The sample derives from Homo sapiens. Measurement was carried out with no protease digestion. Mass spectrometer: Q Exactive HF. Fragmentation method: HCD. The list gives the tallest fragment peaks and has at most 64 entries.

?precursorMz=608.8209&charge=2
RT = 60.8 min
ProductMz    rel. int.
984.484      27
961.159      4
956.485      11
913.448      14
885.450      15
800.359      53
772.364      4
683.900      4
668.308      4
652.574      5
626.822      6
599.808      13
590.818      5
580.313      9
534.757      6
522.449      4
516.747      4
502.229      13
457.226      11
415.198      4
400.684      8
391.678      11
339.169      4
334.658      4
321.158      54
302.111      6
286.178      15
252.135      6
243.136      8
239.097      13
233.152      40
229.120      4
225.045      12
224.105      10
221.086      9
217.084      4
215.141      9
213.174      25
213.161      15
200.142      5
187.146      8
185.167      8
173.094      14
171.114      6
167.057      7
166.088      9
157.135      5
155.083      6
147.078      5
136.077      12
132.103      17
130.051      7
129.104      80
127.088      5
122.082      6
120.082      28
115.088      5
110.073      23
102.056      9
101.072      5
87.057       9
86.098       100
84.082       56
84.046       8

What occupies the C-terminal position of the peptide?
L/I (leucine or isoleucine).

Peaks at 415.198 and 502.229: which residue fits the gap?
The interval measures 87.031 and matches serine (S), residue mass 87.032.

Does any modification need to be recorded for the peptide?
Modifications to report: none.

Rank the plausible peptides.
REESPSNLATL (99%)

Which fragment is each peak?
84.046: immonium E-H2O
86.098: immonium L/I
87.057: immonium N
102.056: immonium E
132.103: y1
215.141: y2-H2O
233.152: y2
286.178: y3-H2O
334.658: b6-H2O^2
391.678: b7-H2O^2
400.684: b7^2
415.198: b3
457.226: b8^2
502.229: b4
534.757: b10-NH3^2
599.808: p-H2O^2
668.308: b6-H2O
772.364: a7
800.359: b7
885.450: a8
913.448: b8
956.485: a9
984.484: b9

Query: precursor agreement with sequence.
Calculated m/z: 608.8120; error: +14.6 ppm.